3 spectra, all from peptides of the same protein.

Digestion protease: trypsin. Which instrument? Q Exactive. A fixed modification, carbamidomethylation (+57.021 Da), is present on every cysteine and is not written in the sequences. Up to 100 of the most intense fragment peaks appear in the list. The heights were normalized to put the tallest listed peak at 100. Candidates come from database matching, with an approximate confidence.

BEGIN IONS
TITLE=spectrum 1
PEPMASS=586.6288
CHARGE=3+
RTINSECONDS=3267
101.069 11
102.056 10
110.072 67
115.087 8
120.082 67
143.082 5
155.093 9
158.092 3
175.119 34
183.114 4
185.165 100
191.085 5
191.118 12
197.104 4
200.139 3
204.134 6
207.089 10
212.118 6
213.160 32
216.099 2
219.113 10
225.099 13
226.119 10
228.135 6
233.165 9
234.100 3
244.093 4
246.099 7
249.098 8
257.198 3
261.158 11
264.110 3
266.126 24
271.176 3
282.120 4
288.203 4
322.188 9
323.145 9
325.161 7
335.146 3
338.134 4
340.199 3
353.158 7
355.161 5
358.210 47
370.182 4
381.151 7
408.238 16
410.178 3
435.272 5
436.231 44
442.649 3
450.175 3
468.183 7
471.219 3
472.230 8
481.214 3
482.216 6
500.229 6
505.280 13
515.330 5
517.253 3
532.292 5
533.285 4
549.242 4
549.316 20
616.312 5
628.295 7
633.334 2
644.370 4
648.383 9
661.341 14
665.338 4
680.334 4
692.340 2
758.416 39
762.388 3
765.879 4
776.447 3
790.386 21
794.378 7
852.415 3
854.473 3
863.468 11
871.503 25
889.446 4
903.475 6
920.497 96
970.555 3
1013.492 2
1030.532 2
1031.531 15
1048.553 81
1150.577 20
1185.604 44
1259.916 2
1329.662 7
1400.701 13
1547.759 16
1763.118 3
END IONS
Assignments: 204.134 (y2 +GK) | 261.158 (y3 +G) | 358.210 (y4 +P) | 505.280 (y5 +F) | 633.334 (y6 +Q) | 244.093 (b2 +NE) | 381.151 (b3 +H) | 468.183 (b4 +S) | 680.334 (b6 +VL) | 794.378 (b8 +GG) | 340.199 (y4-H2O) | 616.312 (y6-NH3) | 450.175 (b4-H2O) | 549.242 (b5-H2O) | 889.446 (b9-H2O) | 216.099 (a2) | 353.158 (a3) | 228.135 (internal-LGG) | 101.069 (imm Q) | 102.056 (imm E) | 110.072 (imm H) | 120.082 (imm F)
Suggested sequence: NEHSVLGGLSMQFPGGK
Confidence: secure, 99%
Runners-up: n/a
Probably co-isolated: VLFAGSHQGSQVNLFR [z=3] - 175.119 (y1) | 213.160 (b2) | 322.188 (y2) | 435.272 (y3) | 549.316 (y4) | 648.383 (y5) | 863.468 (y7) | 920.497 (y8) | 1048.553 (y9) | 1185.604 (y10) | 1329.662 (y12) | 1400.701 (y13)

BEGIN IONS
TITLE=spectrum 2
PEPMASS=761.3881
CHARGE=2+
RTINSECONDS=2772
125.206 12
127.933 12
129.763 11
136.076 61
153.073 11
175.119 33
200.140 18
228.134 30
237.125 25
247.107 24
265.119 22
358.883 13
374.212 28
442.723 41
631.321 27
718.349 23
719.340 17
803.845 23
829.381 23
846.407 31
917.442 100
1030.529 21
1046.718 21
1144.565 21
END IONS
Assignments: 175.119 (y1 +R) | 374.212 (y3 +QA) | 631.321 (y6 +AAD) | 718.349 (y7 +S) | 846.407 (y8 +Q) | 917.442 (y9 +A) | 1030.529 (y10 +L) | 1144.565 (y11 +N) | 265.119 (b2 +YT) | 829.381 (y8-NH3) | 247.107 (b2-H2O) | 237.125 (a2) | 200.140 (internal-LN-CO) | 228.134 (internal-LN) | 136.076 (imm Y)
Suggested sequence: YTLNLAQSAADQAR
Confidence: secure, 99%
Runners-up: n/a

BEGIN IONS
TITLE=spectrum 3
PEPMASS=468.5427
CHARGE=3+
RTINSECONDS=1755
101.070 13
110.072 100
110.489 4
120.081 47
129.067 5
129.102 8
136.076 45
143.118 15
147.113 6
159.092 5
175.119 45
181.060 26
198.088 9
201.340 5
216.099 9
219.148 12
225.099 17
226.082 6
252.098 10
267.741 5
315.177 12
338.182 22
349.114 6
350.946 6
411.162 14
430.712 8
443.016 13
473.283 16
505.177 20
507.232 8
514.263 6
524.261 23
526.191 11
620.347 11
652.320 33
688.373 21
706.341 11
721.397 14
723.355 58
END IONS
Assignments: 175.119 (y1 +R) | 338.182 (y2 +Y) | 524.261 (y3 +W) | 652.320 (y4 +Q) | 723.355 (y5 +A) | 430.712 (y6(2+) +H) | 507.232 (y3-NH3) | 225.099 (b2-H2O) | 226.082 (b2-NH3) | 411.162 (b4-H2O) | 526.191 (b5-H2O) | 101.070 (a1) | 110.072 (imm H) | 136.076 (imm Y) | 159.092 (imm W)
Suggested sequence: QNADDHAQWYR
Confidence: secure, 99%
Runners-up: n/a

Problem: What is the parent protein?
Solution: Outer membrane efflux protein (HMPREF9195_01034, A0AA87TF86, Treponema medium).

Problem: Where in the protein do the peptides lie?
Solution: YTLNLAQSAADQAR (143-156), NEHSVLGGLSMQFPGGK (326-342), QNADDHAQWYR (428-438).

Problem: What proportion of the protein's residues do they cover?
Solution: Coverage = 42/482 residues = 9%.